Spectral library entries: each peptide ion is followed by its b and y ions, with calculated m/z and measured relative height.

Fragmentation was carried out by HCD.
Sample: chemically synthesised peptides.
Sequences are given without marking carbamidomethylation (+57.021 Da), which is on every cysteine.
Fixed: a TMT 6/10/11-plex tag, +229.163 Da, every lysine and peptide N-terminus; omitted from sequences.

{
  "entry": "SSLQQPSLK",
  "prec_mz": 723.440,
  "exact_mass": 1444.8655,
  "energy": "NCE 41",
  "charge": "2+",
  "mz": [317.2022, 376.2757, 404.2343, 517.3184, 576.3918, 645.3769, 673.4446, 773.4355, 801.5032, 870.4882, 929.5618, 957.5203, 1042.6458, 1070.6044, 1129.6779],
  "height": [3601, 5298, 6802, 5698, 1700, 7202, 10000, 4099, 600, 100, 600, 500, 300, 200, 200],
  "annotation": ["b1", "y1", "b2", "b3", "y3", "b4", "y4", "b5", "y5", "b6", "y6", "b7", "y7", "b8", "y8"]
}

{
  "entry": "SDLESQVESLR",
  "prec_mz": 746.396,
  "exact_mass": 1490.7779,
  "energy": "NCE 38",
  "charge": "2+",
  "mz": [175.1190, 288.2030, 317.2022, 375.2350, 432.2292, 504.2776, 545.3132, 603.3461, 674.3558, 731.4046, 761.3879, 818.4366, 889.4465, 947.4792, 988.5148, 1060.5634, 1117.5575, 1175.5902, 1204.5895],
  "height": [7900, 1100, 1899, 5898, 10000, 900, 2900, 700, 5601, 1700, 2200, 3301, 4900, 1100, 1400, 3601, 1500, 900, 600],
  "annotation": ["y1", "y2", "b1", "y3", "b2", "y4", "b3", "y5", "b4", "y6", "b5", "y7", "b6", "y8", "b7", "y9", "b8", "y10", "b9"]
}

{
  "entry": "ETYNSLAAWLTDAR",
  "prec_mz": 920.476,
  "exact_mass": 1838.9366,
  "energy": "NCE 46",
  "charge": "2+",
  "mz": [175.1190, 246.1561, 359.2128, 361.1830, 460.2605, 462.2307, 575.3148, 623.3238, 737.3668, 761.3940, 824.3987, 832.4312, 903.4683, 937.4828, 1008.5200, 1079.5570, 1103.5844],
  "height": [6201, 10000, 3799, 300, 2300, 300, 300, 1400, 2300, 300, 3101, 200, 200, 1200, 1100, 400, 100],
  "annotation": ["y1", "y2", "b1", "y3", "b2", "y4", "y5", "b3", "b4", "y6", "b5", "y7", "y8", "b6", "b7", "b8", "y10"]
}

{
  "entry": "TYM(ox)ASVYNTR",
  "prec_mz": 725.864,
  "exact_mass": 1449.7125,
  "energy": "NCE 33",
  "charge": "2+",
  "mz": [175.1190, 331.2179, 494.2812, 810.4105],
  "height": [7500, 10000, 2500, 2500],
  "annotation": ["y1", "b1", "b2", "y7"]
}